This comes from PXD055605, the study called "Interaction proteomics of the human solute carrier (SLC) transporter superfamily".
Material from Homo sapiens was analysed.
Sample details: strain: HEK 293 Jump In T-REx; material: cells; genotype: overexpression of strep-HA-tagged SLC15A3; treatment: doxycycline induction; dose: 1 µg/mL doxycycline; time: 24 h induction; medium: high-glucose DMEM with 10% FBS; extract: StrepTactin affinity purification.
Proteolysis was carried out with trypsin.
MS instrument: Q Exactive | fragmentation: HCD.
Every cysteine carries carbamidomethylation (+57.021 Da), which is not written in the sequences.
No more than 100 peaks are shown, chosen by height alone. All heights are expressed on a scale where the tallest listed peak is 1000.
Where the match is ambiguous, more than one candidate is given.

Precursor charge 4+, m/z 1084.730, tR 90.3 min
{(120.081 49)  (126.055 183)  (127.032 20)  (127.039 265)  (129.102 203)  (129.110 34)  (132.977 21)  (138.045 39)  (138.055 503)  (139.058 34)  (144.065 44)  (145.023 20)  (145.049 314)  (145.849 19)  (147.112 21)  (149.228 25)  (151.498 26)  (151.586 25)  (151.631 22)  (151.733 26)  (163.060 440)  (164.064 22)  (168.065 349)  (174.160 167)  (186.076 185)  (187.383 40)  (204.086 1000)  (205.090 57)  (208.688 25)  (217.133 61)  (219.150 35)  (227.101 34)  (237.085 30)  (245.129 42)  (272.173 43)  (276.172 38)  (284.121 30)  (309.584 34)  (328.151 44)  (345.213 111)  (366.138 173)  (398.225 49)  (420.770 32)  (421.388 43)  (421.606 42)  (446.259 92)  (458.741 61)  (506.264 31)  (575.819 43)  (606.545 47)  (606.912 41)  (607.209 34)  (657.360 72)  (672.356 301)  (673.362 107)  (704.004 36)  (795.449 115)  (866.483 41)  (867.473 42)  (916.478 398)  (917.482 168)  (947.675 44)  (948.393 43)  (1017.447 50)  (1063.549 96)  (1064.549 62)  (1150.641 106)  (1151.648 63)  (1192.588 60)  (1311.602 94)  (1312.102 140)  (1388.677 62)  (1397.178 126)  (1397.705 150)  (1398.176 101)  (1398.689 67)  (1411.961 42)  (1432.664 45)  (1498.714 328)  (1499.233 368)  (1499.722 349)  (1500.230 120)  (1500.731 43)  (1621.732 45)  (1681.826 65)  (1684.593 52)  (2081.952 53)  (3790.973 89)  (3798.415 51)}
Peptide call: VFKPPSSTEALN(+1540.53)DSQEFPFPETPTK with an M+2 precursor
ID confidence: fairly high
Modifications: an N-glycan of composition HexNAc2Hex7 on N12; Cleavages seen: 7 of 24; Source protein: Membralin (TMEM259, Q4ZIN3); Order not shown by the fragments: V1-Q15, P18-F19, P20-E21, P23-T24
What each peak is: 120.081 -> imm. F, 129.102 -> y(1)-H2O, 138.055 -> oxonium HexNAc fragment, 139.058 -> oxonium HexNAc fragment iso1, 144.065 -> oxonium HexNAc fragment, 147.112 -> y(1), 168.065 -> oxonium HexNAc-2H2O, 186.076 -> oxonium HexNAc-H2O, 204.086 -> oxonium HexNAc, 205.090 -> oxonium HexNAc iso1, 217.133 -> internal FP-CO, 219.150 -> a(2), 227.101 -> internal PE, 245.129 -> internal FP, 276.172 -> b(5)-H2O++, 328.151 -> internal PET, 345.213 -> y(3), 366.138 -> oxonium HexHexNAc, 446.259 -> y(4), 458.741 -> y(8)++, 672.356 -> y(6), 673.362 -> y(6) iso1, 916.478 -> y(8), 917.482 -> y(8) iso1, 1063.549 -> y(9), 1064.549 -> y(9) iso1, 1192.588 -> y(10), 1397.178 -> Y0++, 1498.714 -> Y1++